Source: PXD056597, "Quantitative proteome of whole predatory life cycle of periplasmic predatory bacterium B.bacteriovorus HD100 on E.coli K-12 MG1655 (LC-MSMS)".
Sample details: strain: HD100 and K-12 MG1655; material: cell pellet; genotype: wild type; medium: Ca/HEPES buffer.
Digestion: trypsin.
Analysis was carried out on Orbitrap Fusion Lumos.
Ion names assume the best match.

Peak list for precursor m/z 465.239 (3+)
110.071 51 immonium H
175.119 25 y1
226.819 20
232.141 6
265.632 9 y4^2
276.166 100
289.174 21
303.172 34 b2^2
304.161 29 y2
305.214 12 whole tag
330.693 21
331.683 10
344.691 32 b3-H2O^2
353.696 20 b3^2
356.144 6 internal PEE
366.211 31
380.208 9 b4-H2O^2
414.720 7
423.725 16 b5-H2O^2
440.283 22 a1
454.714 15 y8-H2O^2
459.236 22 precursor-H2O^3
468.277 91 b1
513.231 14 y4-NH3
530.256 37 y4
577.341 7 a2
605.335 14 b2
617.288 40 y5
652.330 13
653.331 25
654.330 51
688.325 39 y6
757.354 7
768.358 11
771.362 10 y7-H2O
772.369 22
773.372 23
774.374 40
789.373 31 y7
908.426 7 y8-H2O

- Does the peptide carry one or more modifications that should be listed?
  Yes, a TMTpro tag on the N-terminus.

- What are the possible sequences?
  * (+304.21)-YHTASPEER: 99%